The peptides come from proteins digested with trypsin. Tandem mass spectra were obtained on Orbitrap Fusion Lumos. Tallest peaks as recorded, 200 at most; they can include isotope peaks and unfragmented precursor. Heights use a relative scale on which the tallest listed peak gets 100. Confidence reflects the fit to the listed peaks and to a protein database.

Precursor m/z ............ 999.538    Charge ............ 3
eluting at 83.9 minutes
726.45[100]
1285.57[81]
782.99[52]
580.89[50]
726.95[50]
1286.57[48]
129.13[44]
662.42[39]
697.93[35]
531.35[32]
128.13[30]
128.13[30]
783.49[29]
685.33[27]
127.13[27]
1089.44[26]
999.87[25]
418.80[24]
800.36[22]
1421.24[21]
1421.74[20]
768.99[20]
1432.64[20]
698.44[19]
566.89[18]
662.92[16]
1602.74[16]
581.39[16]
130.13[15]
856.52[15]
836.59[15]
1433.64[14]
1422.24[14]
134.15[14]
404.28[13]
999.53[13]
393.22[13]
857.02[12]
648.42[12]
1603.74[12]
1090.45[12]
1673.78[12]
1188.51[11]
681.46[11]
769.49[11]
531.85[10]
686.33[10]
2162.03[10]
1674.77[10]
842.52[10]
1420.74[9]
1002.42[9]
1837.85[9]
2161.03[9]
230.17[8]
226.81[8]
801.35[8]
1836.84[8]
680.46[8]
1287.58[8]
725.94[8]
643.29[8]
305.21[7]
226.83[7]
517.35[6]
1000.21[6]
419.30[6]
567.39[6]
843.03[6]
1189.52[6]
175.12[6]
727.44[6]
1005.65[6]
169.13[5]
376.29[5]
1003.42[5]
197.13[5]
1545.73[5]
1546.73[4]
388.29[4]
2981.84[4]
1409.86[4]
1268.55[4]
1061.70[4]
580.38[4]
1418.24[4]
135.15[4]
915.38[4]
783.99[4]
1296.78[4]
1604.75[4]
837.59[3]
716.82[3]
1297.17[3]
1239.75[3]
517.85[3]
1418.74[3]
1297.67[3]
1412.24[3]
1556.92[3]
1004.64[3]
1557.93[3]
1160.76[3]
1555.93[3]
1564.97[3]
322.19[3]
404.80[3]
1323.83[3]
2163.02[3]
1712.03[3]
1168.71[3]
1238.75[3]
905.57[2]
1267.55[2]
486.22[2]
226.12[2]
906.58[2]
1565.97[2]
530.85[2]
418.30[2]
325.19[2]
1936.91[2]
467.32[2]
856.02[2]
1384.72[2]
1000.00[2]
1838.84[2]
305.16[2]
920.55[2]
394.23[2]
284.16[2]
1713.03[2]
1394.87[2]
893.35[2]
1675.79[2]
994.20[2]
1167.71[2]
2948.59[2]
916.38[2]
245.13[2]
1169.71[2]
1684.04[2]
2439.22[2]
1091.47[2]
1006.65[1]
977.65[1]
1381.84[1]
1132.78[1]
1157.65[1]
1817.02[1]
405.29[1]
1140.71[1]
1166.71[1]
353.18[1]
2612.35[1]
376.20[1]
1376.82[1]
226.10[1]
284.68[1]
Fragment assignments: y1+ = 175.12; y2+ = 322.19; y3+ = 393.22; y5+ = 685.33; y6+ = 800.36; y7+ = 915.38; y8+ = 1002.42; y9+ = 1089.44; y10+ = 1188.51; y11+ = 1285.57; y11++ = 643.29; y12+ = 1432.64; y12++ = 716.82; y13+ = 1545.73; y14+ = 1602.74; y15+ = 1673.78; y16+ = 1836.84; y19+ = 2161.03; y20++ = 1297.17; b1+ = 404.28; b2+ = 836.59; b2++ = 418.80; b3++ = 467.32; b4+ = 1061.70; b4++ = 531.35; b5+ = 1160.76; b5++ = 580.89; b6+ = 1323.83; b6++ = 662.42; b7+ = 1394.87; b7++ = 697.93; b8++ = 726.45; b9+ = 1564.97; b9++ = 782.99; b10+ = 1712.03; b10++ = 856.52; y2-NH3+ = 305.16; y3-NH3+ = 376.20; y11-H2O+ = 1267.55; y11-NH3+ = 1268.55; a1+ = 376.29; a5+ = 1132.78; a10+ = 1684.04; precursor+++ = 999.53; int PV-CO = 169.13; int PV = 197.13; int PQ = 226.12; int FP = 245.13; int PVS = 284.16; int PQV = 325.19; int PVSSD = 486.22; whole tag = 305.21; reporter ion = 127.13; reporter ion = 128.13; reporter ion = 128.13; reporter ion = 129.13; reporter ion = 130.13; reporter ion = 134.15; reporter ion = 135.15; y3+ isotope = 394.23; b1+ isotope = 405.29; b2++ isotope = 419.30; b4++ isotope = 531.85; b5++ isotope = 581.39; b6++ isotope = 662.92; y5+ isotope = 686.33; b7++ isotope = 698.44; b8++ isotope = 726.95; b8++ 2nd isotope = 727.44; b9++ isotope = 783.49; b9++ 2nd isotope = 783.99; y6+ isotope = 801.35; b2+ isotope = 837.59; b10++ isotope = 857.02; y7+ isotope = 916.38; precursor+++ isotope = 999.87; precursor+++ 2nd isotope = 1000.21; y8+ isotope = 1003.42; y9+ isotope = 1090.45; y10+ isotope = 1189.52; y11+ isotope = 1286.57; y11+ 2nd isotope = 1287.58; y20++ isotope = 1297.67; y12+ isotope = 1433.64; y13+ isotope = 1546.73; b9+ isotope = 1565.97; y14+ isotope = 1603.74; y14+ 2nd isotope = 1604.75; y15+ isotope = 1674.77; y15+ 2nd isotope = 1675.79; b10+ isotope = 1713.03; y16+ isotope = 1837.85; y16+ 2nd isotope = 1838.84; y19+ isotope = 2162.03; y19+ 2nd isotope = 2163.02
ID: (tmtpro)-VK(tmtpro)PQVYAGLFPVSSDDYEAFR
ID confidence: almost certain
PTMs: a TMTpro tag on the N-terminus and a TMTpro tag on K2
Chemical formula: C127[13C]14H212N28[15N]4O39
Theoretical neutral mass: 2995.5941 Da
Bond coverage: 19 of 20
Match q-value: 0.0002
Neutral mass: 2995.592 Da
Order not shown by the fragments: Y17-E18